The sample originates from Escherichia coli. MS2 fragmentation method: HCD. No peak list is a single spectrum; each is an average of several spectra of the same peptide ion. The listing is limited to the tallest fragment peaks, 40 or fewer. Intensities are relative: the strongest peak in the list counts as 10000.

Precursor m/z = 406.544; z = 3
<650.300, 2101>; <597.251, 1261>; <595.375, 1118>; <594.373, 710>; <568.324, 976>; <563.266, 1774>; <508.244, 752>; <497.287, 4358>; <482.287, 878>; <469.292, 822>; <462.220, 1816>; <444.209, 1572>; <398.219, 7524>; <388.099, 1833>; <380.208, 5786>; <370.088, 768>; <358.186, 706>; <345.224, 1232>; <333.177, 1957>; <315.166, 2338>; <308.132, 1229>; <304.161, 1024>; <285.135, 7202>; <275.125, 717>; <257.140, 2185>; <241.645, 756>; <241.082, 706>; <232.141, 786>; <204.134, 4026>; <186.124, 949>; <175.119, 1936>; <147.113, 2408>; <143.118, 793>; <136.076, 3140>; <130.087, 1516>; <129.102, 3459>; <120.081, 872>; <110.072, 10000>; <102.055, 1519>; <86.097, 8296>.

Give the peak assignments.
147.113 -> y1 +K, 204.134 -> y2 +G, 333.177 -> y3 +E, 462.220 -> y4 +E, 563.266 -> y5 +T, 650.300 -> y6 +S, 285.135 -> b2 +HF, 398.219 -> b3 +I, 497.287 -> b4 +V, 568.324 -> b5 +A, 129.102 -> y1-H2O, 130.087 -> y1-NH3, 186.124 -> y2-H2O, 315.166 -> y3-H2O, 444.209 -> y4-H2O, 380.208 -> b3-H2O, 257.140 -> a2, 469.292 -> a4, 86.097 -> immonium L/I, 102.055 -> immonium E, 110.072 -> immonium H, 120.081 -> immonium F

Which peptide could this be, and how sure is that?
HFIVASTEEGK
Confidence: very high

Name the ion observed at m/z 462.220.
That peak, m/z 462.220, is y4: the last 4 residues (EEGK), charge 1+.

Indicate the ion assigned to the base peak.
m/z 110.072: immonium H, the immonium ion of histidine.

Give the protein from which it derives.
Oxygen-insensitive NAD(P)H nitroreductase (nfsB, P38489), residues 47 to 57.

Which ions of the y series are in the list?
y1, y2, y3, y4, y5 and y6.